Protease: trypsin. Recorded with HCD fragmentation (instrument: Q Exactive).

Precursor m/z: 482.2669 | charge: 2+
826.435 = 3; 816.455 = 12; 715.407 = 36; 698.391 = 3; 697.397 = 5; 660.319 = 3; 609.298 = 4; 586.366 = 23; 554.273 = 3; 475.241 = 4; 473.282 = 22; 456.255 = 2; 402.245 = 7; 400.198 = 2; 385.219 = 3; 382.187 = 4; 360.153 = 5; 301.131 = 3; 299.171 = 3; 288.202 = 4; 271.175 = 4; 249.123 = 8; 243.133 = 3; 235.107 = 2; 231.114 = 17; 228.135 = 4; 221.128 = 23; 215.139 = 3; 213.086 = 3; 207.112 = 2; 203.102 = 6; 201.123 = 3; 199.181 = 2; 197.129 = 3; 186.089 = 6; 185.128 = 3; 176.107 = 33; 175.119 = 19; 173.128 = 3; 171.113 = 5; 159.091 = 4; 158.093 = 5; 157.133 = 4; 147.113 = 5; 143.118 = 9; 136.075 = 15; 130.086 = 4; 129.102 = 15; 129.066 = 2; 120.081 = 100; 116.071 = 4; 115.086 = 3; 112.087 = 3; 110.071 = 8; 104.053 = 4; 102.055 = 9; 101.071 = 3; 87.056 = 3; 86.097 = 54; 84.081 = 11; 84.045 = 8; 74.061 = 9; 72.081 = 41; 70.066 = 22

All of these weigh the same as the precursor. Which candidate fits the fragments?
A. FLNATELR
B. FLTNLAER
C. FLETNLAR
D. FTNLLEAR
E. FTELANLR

FTELANLR, listed as E.

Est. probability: 99%
Identified fragments: 175.12 -> y1 +R, 288.20 -> y2 +L, 402.25 -> y3 +N, 473.28 -> y4 +A, 586.37 -> y5 +L, 715.41 -> y6 +E, 816.46 -> y7 +T, 249.12 -> b2 +FT, 158.09 -> y1-NH3, 271.18 -> y2-NH3, 385.22 -> y3-NH3, 456.26 -> y4-NH3, 697.40 -> y6-H2O, 231.11 -> b2-H2O, 360.15 -> b3-H2O, 221.13 -> a2, 157.13 -> int(LA-CO), 185.13 -> int(LA), 186.09 -> int(AN), 215.14 -> int(EL-CO), 228.14 -> int(NL), 243.13 -> int(EL), 299.17 -> int(LAN), 74.06 -> imm(T), 84.05 -> imm(E-H2O), 86.10 -> imm(L/I), 87.06 -> imm(N), 102.06 -> imm(E), 112.09 -> imm(R-NH3), 120.08 -> imm(F)